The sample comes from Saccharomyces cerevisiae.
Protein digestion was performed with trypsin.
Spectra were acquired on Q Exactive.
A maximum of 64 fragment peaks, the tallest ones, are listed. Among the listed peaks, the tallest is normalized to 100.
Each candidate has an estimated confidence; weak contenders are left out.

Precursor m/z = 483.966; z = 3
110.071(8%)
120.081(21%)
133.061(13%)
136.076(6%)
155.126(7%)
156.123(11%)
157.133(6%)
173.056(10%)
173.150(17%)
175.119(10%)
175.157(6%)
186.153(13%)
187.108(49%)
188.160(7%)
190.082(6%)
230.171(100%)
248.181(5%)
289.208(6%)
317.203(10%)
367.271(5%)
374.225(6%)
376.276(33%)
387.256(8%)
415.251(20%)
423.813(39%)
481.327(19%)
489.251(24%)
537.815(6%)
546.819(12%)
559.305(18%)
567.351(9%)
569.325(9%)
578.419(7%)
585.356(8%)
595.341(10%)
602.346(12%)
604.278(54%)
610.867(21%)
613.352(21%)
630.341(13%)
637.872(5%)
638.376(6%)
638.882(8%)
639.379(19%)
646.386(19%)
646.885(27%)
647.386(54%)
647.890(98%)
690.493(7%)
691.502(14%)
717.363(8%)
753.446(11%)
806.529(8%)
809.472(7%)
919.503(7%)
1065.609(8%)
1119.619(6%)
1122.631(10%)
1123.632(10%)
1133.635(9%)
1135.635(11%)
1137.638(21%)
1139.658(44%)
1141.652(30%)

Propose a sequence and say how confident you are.
  [TMT6plex]-SGDDIK[TMT6plex]K[TMT6plex] (very high)

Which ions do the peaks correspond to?
cleaved tag 230.171 | a1 289.208 | b1 317.203 | y2++ 367.271 | b2 374.225 | y1 376.276 | y3++ 423.813 | y4++ 481.327 | b3 489.251 | b6++ 537.815 | y6++ 567.351 | b4 604.278 | b5 717.363